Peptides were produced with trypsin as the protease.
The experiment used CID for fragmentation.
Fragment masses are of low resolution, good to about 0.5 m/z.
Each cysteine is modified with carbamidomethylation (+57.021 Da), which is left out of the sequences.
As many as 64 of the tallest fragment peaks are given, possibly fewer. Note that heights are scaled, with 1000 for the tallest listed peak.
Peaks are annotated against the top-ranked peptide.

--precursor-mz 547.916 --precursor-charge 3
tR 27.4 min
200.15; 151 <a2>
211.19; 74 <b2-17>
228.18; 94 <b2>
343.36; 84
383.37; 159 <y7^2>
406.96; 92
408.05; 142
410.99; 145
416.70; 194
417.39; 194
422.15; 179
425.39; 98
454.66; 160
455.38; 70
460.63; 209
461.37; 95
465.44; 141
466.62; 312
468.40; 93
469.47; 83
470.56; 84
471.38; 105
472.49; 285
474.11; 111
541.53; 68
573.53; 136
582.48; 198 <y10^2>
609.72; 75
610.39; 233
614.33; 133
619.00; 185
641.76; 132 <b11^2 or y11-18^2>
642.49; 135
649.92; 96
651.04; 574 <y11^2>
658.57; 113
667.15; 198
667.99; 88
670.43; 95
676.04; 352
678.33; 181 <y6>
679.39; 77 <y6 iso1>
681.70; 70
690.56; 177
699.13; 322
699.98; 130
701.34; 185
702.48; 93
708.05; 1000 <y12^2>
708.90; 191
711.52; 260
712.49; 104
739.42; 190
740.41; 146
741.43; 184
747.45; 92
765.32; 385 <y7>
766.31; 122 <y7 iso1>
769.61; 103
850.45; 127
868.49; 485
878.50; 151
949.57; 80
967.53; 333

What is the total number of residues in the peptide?
The peptide is 14 residues long.

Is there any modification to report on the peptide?
Yes. On the peptide: oxidation on M11.

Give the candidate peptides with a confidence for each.
NLNHNFHSGNM[Oxidation]QGR
Estimated probability: 99%
Next best: none

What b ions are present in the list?
b2.

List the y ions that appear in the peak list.
y6, y7, y10, y11 and y12.

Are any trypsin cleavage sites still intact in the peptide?
Missed cleavages: none.

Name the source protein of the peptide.
Phenylalanine--tRNA ligase beta subunit (pheT, Q6MMJ1, Bdellovibrio bacteriovorus), residues 571 to 584.